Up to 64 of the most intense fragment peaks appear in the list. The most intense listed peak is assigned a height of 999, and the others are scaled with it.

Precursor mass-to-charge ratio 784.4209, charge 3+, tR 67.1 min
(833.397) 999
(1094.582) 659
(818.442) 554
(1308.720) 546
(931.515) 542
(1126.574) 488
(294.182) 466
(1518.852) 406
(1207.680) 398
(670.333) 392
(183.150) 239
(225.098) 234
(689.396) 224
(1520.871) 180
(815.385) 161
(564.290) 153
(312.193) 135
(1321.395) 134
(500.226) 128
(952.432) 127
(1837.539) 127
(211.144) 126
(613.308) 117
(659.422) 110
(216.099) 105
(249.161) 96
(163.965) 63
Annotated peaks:
ion	m/z
b7	833.397
y8	1094.582
y6	818.442
y10	1308.720
y7	931.515
b10-H2O	1126.574
PIT-H2O internal	294.182
y12	1518.852
y9	1207.680
b6	670.333
PI-CO internal	183.150
b2	225.098
y5	689.396
b7-H2O	815.385
PIT internal	312.193
b4	500.226
PI internal	211.144
b5	613.308
SQ internal	216.099
Sequence: HSQFIGYPITLYLEKEREK [50%]; alternatively HSQFLGYPITLYLEKEREK [50%]
Neutral mass: 2350.241 Da

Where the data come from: Sample: Homo sapiens. Enzyme used for proteolysis: trypsin. Fragmentation was carried out by HCD.